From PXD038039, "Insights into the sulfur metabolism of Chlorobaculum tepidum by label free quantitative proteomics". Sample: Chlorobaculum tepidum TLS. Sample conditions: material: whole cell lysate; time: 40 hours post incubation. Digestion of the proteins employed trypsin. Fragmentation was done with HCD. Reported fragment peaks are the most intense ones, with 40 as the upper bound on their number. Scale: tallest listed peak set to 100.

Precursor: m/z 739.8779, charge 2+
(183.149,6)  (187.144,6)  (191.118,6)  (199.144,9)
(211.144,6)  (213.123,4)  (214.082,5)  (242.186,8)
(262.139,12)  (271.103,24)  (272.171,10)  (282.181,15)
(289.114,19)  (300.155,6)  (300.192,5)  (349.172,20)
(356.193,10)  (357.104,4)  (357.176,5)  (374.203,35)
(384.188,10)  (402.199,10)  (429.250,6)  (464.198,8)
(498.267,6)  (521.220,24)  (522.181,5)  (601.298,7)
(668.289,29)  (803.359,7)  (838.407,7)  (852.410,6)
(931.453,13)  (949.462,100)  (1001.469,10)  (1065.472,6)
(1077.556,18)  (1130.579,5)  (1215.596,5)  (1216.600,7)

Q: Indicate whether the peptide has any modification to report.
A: Modifications to report: none.

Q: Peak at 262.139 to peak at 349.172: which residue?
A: The distance between the peaks is 87.033, which fits the residue mass of serine (S), 87.032.

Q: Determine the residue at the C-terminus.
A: Lysine, K.

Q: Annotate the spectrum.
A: 949.462 -> y9; 374.203 -> a5; 668.289 -> y6; 521.220 -> y5; 271.103 -> b4-H2O; 349.172 -> y3; 289.114 -> b4; 1077.556 -> y10; 282.181 -> PIA internal; 931.453 -> y9-H2O; 262.139 -> y2; 384.188 -> b5-H2O; 402.199 -> b5; 464.198 -> y4; 242.186 -> LK internal; 601.298 -> PIAFGD internal; 852.410 -> y8; 429.250 -> PIAF internal; 211.144 -> PI internal; 183.149 -> PI-CO internal; 1130.579 -> b12; 214.082 -> b3-H2O

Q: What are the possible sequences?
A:
- SGSGLKPIAFGDSDK (prob. 99%)

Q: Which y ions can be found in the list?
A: y2, y3, y4, y5, y6, y8, y9 and y10.

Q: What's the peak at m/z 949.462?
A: For m/z 949.462, the assignment is y9: the last 9 residues (PIAFGDSDK), charge 1+.